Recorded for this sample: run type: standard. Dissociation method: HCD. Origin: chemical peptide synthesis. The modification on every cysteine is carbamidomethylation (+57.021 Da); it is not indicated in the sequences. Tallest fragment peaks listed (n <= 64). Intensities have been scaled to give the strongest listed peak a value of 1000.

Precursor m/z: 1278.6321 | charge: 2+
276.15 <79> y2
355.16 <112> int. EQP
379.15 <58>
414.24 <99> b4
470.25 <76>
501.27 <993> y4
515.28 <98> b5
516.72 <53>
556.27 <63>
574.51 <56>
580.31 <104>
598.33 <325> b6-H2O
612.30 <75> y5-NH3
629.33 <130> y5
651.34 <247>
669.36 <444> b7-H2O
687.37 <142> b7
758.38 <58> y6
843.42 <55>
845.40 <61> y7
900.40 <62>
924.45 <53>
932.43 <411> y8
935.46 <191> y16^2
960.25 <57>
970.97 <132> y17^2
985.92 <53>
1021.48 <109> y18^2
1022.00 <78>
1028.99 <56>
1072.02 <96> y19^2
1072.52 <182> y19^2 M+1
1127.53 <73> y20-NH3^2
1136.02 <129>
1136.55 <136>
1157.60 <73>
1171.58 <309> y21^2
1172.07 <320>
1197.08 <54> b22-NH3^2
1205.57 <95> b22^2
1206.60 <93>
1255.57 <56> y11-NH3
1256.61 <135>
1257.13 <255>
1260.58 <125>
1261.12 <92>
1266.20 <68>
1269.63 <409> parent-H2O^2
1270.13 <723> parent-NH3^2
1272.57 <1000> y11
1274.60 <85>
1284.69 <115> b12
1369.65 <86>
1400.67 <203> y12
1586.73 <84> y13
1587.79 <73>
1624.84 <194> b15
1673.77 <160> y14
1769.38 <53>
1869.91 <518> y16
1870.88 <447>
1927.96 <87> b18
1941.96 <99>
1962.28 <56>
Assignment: TIAQTTAPVSWKPQDSSEQPQEK (99%)
Mods: none
Molecular formula: C110H174N30O40
Calculated monoisotopic mass: 2555.2504 Da
Mass error: -0.3 ppm
Matched intensity: 70%
Bond coverage: 16 of 22
Precursor neutral mass: 2555.250 Da